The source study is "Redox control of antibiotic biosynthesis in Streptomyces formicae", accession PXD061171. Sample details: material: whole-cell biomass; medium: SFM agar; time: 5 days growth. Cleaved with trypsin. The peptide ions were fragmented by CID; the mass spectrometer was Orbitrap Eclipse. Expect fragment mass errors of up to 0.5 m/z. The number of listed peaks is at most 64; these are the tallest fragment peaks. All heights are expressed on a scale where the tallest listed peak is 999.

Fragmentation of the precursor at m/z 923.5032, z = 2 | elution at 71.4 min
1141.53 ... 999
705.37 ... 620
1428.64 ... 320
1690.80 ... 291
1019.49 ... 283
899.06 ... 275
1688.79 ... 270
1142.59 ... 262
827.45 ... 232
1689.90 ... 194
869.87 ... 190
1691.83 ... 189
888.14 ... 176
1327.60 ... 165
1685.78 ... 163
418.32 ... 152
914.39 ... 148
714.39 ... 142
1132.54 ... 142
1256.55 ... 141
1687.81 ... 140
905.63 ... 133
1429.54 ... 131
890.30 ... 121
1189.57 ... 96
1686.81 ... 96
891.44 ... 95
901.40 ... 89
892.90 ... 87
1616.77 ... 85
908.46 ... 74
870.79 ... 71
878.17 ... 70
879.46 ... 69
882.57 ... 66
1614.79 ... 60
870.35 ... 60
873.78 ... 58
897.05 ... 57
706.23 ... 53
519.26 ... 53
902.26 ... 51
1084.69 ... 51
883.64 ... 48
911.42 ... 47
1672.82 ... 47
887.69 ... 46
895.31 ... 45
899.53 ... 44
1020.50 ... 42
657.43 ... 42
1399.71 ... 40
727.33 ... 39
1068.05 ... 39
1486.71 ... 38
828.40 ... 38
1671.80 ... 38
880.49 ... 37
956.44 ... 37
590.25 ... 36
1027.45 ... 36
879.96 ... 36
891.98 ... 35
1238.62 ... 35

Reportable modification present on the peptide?
Yes - a TMTpro tag on the N-terminus.

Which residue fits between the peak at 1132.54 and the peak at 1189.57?
Observed 57.03, residue mass 57.02, matched to glycine (G).

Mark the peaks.
b1	418.32
b2	519.26
b3	590.25
y7	657.43
b4	705.37
b4 M+1	706.23
y8	714.39
y9	827.45
y9 M+1	828.40
b7	890.30
parent-H2O^2	914.39
y10	956.44
b8	1019.49
b8 M+1	1020.50
y11	1027.45
b9	1132.54
y13	1141.53
y13 M+1	1142.59
b10	1189.57
y14-H2O	1238.62
y14	1256.55
y15	1327.60
b12	1399.71
y16	1428.64
y16 M+1	1429.54
b13	1486.71
b15	1614.79
b16	1671.80
b16 M+1	1672.82

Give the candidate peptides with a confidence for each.
[+304.2071]-LTADGGAELGPLSGAGR
Est. probability: 99%

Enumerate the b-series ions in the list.
b1, b2, b3, b4, b7, b8, b9, b10, b12, b13, b15 and b16.